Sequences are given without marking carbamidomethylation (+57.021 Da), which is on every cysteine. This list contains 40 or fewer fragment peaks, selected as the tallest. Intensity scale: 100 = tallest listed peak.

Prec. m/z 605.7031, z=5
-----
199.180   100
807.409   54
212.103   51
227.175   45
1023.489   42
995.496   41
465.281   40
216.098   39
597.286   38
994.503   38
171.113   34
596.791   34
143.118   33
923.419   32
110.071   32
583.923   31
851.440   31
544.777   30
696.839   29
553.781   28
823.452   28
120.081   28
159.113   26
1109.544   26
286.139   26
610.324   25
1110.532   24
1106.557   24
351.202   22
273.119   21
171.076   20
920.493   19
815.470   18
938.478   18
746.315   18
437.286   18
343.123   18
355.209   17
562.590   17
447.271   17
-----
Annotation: 355.21 -> y3 | 807.41 -> y7 | 920.49 -> y8 | 1106.56 -> y10 | 553.78 -> y10++ | 610.32 -> y11++ | 171.11 -> b2 | 286.14 -> b3 | 696.84 -> b14++ | 1109.54 -> b22++ | 544.78 -> y10-H2O++ | 923.42 -> y17-NH3++ | 143.12 -> a2 | 110.07 -> H immonium
Suggested sequence: VADALTNAVAHVDDMPNALS(fo)ALSDLHAHK [0.40]

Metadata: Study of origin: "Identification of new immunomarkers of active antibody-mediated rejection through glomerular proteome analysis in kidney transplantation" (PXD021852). Sample organism: Homo sapiens. The sample: material: laser-microdissected glomeruli from FFPE kidney allograft biopsy. Proteins were digested with trypsin. MS/MS acquired on Orbitrap Fusion Lumos.